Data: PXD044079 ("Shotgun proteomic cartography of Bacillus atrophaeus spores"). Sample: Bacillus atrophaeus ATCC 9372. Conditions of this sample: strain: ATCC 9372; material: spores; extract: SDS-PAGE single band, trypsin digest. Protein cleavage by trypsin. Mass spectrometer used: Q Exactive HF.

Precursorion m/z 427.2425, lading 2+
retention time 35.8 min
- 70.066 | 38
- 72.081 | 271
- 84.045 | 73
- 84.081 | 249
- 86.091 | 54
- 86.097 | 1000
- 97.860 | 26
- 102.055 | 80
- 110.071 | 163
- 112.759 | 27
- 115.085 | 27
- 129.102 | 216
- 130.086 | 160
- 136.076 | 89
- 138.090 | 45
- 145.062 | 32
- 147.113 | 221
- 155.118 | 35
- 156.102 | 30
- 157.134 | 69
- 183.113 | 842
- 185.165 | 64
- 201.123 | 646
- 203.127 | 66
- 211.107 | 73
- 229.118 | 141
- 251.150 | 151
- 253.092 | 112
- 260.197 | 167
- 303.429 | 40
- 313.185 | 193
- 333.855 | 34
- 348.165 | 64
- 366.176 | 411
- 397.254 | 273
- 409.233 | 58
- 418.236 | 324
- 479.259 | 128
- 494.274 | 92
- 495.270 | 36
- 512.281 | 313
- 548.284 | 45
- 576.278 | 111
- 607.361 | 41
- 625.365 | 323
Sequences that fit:
* EVLDHLK, probability 0.50
* EVLDHIK, probability 0.50
The I/L forms fit the peaks equally well.
Precursor neutral mass: 852.470 Da
Assigned peaks (top candidate): Imm-V = 72.08; Imm-E-H2O = 84.05; Imm-K-NH3 = 84.08; Imm-L/I = 86.10; a1 = 102.06; Imm-H = 110.07; y1-H2O = 129.10; y1-NH3 = 130.09; y1 = 147.11; a2 = 201.12; b2-H2O = 211.11; b2 = 229.12; HL internal = 251.15; DH internal = 253.09; y2 = 260.20; y5^2+ = 313.19; LDH internal = 366.18; y3 = 397.25; parent-H2O^2+ = 418.24; LDHL internal = 479.26; y4-H2O = 494.27; y4 = 512.28; b5-H2O = 576.28; y5-H2O = 607.36; y5 = 625.37